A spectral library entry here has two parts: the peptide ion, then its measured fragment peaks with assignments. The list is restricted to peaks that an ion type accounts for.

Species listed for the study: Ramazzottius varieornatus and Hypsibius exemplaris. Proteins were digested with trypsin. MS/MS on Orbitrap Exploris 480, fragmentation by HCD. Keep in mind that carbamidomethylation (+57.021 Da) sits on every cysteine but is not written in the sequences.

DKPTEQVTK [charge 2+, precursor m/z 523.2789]
129.102 [78] = y1-H2O; 130.086 [2] = y1-NH3
147.113 [5] = y1; 171.113 [1] = PT-CO internal
199.107 [2] = PT internal; 226.119 [40] = b2-H2O
230.149 [2] = y2-H2O; 244.130 [12] = b2
248.160 [6] = y2; 310.139 [1] = PTE-H2O internal
328.150 [2] = PTE internal; 347.228 [2] = y3
392.711 [2] = y7-H2O^2; 401.719 [27] = y7^2
456.209 [10] = PTEQ internal; 458.258 [1] = y4-NH3
465.767 [6] = y8^2; 475.287 [4] = y4
514.276 [3] = parent-H2O^2; 514.769 [3] = parent-NH3^2
555.278 [11] = PTEQV internal; 604.333 [5] = y5
656.321 [3] = PTEQVT internal; 687.369 [1] = y6-H2O
705.378 [11] = y6; 784.420 [6] = y7-H2O
785.408 [2] = y7-NH3; 798.400 [2] = b7
802.431 [100] = y7
Reliability: high, 99%

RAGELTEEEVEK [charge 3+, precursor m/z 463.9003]
147.113 [17] = y1; 203.103 [5] = TE-CO internal
213.087 [6] = TE-H2O internal; 231.098 [6] = TE internal
241.082 [8] = EE-H2O internal; 258.144 [16] = y2-H2O
259.093 [7] = EE internal; 276.155 [16] = y2
285.167 [8] = b3; 305.668 [5] = b6-H2O^2
314.674 [9] = b6^2; 370.124 [5] = EEE-H2O internal
375.222 [12] = y3; 386.214 [14] = a4
388.136 [6] = EEE internal; 414.210 [100] = b4
434.711 [4] = b8-H2O^2; 457.899 [7] = parent-H2O^3
486.256 [5] = y4-H2O; 499.302 [16] = a5
504.267 [12] = y4; 527.294 [44] = b5
610.331 [16] = b6-H2O; 615.298 [7] = y5-H2O
628.341 [9] = b6; 633.310 [22] = y5
744.342 [10] = y6-H2O; 757.381 [6] = b7
762.352 [28] = y6; 863.401 [12] = y7
868.416 [4] = b8-H2O; 997.461 [6] = b9-H2O
Reliability: high, 99%